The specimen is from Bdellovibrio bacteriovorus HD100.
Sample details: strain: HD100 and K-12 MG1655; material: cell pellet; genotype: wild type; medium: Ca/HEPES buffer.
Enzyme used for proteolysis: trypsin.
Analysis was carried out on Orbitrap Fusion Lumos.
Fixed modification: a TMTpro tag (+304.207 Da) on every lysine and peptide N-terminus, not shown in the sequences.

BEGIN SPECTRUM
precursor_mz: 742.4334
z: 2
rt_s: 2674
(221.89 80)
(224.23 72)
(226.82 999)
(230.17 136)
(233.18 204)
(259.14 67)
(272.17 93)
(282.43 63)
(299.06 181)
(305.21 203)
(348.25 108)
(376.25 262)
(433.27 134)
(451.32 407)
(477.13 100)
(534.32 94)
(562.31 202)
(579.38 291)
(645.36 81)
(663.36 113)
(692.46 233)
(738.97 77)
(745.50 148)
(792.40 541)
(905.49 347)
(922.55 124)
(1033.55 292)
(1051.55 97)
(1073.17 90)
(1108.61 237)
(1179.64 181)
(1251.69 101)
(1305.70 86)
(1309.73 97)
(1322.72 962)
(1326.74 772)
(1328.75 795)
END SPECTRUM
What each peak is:
  792.40 b5+
  451.32 y1+
  905.49 b6+
  1033.55 b7+
  579.38 y2+
  376.25 b1+
  1108.61 y7+
  692.46 y3+
  305.21 intact tag
  562.31 b3+
  433.27 b2+
  922.55 y5+
  663.36 b4+
  348.25 a1+
  534.32 a3+
Sequence: AGETEIQK
Reliability: 99%
Modifications: only the fixed ones
Share of listed intensity explained: 40%
Backbone bonds with an ion: 7 of 7
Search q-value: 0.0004
Protein: Uncharacterized protein (Bd0274, Q6MR27)
Organism: Bdellovibrio bacteriovorus
Stretches of unproven order: none